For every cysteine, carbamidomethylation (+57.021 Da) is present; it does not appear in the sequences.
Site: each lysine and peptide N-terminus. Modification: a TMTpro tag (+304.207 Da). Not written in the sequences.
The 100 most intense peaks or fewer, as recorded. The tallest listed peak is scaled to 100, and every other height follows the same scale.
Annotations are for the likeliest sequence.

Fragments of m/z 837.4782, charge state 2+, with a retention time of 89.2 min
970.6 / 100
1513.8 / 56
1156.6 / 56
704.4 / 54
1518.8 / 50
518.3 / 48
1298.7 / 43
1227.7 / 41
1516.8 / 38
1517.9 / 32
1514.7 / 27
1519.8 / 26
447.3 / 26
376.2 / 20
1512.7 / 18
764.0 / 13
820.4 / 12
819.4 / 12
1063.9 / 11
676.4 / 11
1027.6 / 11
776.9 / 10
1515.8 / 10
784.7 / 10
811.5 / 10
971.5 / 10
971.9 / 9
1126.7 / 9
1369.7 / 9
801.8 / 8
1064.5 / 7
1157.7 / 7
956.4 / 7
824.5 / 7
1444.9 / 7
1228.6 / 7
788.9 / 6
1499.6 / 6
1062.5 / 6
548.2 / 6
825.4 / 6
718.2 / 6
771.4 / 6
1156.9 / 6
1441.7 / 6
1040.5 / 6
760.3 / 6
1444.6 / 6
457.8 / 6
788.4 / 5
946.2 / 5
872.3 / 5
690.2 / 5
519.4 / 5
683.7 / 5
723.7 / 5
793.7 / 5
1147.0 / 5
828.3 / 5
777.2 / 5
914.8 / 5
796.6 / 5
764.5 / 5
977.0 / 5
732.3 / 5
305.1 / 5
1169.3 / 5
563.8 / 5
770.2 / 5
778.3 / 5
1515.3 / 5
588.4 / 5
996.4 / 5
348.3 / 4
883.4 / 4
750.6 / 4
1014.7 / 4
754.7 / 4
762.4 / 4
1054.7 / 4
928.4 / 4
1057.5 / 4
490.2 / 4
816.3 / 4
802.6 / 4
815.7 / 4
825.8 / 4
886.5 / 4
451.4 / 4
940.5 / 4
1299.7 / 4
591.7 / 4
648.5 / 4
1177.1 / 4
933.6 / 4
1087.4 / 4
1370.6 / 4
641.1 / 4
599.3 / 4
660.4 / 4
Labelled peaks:
548.2: y5
760.3: y7
970.6: y9
1156.6: y10
1227.7: y11
1298.7: y12
376.2: b1
447.3: b2
518.3: b3
704.4: b4
1027.6: b7
1126.7: b8
348.3: a1
490.2: a3
676.4: a4
519.4: b3 isotope
971.5: y9 isotope
1228.6: y11 isotope
1299.7: y12 isotope
Suggested sequence: AAAWPILVACAAR
Estimated probability: 0.99
Modifications: only the fixed ones
Molecular formula: C70[13C]7H125N19[15N]2O18S
Share of listed intensity explained: 41%
Bond coverage: 7 of 12
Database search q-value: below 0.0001
Organism: Streptomyces formicae
Order taken from the database: P5-I6, A9-R13

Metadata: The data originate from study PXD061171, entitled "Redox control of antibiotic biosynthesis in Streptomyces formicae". The sample under study is from Streptomyces formicae. Digested with trypsin. Recorded with CID fragmentation (instrument: Orbitrap Eclipse). Expect fragment mass errors of up to 0.5 m/z.